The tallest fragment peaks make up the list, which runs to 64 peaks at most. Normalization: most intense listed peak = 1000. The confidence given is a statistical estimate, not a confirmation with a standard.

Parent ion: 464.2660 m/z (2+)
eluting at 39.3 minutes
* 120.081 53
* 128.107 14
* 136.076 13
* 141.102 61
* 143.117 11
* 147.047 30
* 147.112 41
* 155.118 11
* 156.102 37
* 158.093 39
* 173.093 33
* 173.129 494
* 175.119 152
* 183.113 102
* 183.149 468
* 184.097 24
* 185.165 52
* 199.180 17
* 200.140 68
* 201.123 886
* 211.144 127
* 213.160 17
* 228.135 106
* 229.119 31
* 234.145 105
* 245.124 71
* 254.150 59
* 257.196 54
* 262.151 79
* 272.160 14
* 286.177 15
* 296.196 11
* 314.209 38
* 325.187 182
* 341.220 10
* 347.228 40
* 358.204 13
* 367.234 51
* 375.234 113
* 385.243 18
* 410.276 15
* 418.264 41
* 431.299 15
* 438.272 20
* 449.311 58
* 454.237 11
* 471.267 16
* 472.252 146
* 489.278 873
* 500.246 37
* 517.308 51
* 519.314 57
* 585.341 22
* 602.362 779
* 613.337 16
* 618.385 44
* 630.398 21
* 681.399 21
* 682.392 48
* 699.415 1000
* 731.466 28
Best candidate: DLPLNISR (0.80); alternatively DIPLNLSR (0.15)
The I/L forms fit the peaks equally well.
Observed mass: 926.517 Da
Fragment matches (best match):
* 120.081 53 "unassigned"
* 128.107 14 "unassigned"
* 136.076 13 "unassigned"
* 141.102 61 "unassigned"
* 143.117 11 "unassigned"
* 147.047 30 "unassigned"
* 147.112 41 "unassigned"
* 155.118 11 "unassigned"
* 156.102 37 "unassigned"
* 158.093 39 "y1-NH3"
* 173.093 33 "unassigned"
* 173.129 494 "unassigned"
* 175.119 152 "y1"
* 183.113 102 "unassigned"
* 183.149 468 "int LP-CO"
* 184.097 24 "unassigned"
* 185.165 52 "unassigned"
* 199.180 17 "unassigned"
* 200.140 68 "int LN-CO"
* 201.123 886 "a2"
* 211.144 127 "int LP"
* 213.160 17 "unassigned"
* 228.135 106 "int LN"
* 229.119 31 "b2"
* 234.145 105 "unassigned"
* 245.124 71 "y2-NH3"
* 254.150 59 "unassigned"
* 257.196 54 "unassigned"
* 262.151 79 "y2"
* 272.160 14 "unassigned"
* 286.177 15 "unassigned"
* 296.196 11 "unassigned"
* 314.209 38 "unassigned"
* 325.187 182 "int PLN"
* 341.220 10 "int LNI"
* 347.228 40 "unassigned"
* 358.204 13 "y3-NH3"
* 367.234 51 "unassigned"
* 375.234 113 "y3"
* 385.243 18 "unassigned"
* 410.276 15 "unassigned"
* 418.264 41 "unassigned"
* 431.299 15 "unassigned"
* 438.272 20 "int LPLN"
* 449.311 58 "unassigned"
* 454.237 11 "unassigned"
* 471.267 16 "y4-H2O"
* 472.252 146 "y4-NH3"
* 489.278 873 "y4"
* 500.246 37 "unassigned"
* 517.308 51 "unassigned"
* 519.314 57 "unassigned"
* 585.341 22 "y5-NH3"
* 602.362 779 "y5"
* 613.337 16 "unassigned"
* 618.385 44 "unassigned"
* 630.398 21 "unassigned"
* 681.399 21 "y6-H2O"
* 682.392 48 "y6-NH3"
* 699.415 1000 "y6"
* 731.466 28 "unassigned"

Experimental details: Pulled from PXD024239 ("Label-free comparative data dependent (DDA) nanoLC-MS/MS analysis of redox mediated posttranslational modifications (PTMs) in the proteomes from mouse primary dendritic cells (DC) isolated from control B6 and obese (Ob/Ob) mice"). Taxon: Mus musculus. Splenic dendritic cells (Flt3-L expanded) lysed; reduced (TCEP), alkylated (iodoacetamide), digested with Lys-C, trypsin and Glu-C; C18 desalted. Easy nLC 1000, 120 min gradient, Q Exactive HF positive DDA top15 HCD; technical duplicates. The sample was digested using trypsin. These spectra were measured on Q Exactive HF.